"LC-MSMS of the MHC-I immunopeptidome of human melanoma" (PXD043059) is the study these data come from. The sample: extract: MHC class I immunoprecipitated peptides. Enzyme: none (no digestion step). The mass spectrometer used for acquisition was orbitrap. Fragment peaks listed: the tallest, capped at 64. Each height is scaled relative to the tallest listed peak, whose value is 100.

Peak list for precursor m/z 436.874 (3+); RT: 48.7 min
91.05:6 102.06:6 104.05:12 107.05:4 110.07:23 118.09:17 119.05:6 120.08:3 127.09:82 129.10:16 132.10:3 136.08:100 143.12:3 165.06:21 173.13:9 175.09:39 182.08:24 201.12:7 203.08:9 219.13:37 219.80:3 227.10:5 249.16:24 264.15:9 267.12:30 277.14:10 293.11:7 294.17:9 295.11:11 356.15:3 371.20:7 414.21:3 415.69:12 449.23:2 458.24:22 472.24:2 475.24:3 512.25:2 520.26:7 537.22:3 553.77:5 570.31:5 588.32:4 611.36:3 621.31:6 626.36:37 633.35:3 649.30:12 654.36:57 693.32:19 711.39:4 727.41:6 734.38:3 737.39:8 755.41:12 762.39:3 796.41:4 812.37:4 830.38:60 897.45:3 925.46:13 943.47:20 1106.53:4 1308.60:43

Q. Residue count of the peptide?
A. The peptide is 10 residues long.

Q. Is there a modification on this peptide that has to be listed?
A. None to report.

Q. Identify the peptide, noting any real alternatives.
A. AMYLHRPEEY
Confidence in the match: 99%
Other contenders: none close

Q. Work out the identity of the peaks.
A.
m/z 102.06: imm. E
m/z 104.05: imm. M
m/z 110.07: imm. H
m/z 136.08: imm. Y
m/z 175.09: a2
m/z 182.08: y1
m/z 203.08: b2
m/z 293.11: y2-H2O
m/z 356.15: internal-PEE
m/z 414.21: internal-YLH
m/z 415.69: y6++
m/z 472.24: y7++
m/z 512.25: internal-RPEE
m/z 520.26: internal-HRPE
m/z 537.22: y4
m/z 553.77: y8++
m/z 570.31: internal-YLHR
m/z 693.32: y5
m/z 812.37: y6-H2O
m/z 830.38: y6
m/z 925.46: y7-H2O
m/z 943.47: y7
m/z 1106.53: y8
m/z 1308.60: precursor
Likely also present: RVDSPVTV, 2+, precursor 436.75. Ions: y1 118.09, y2 219.13, b3 371.20, b4 458.24, b6 654.36, b7 755.41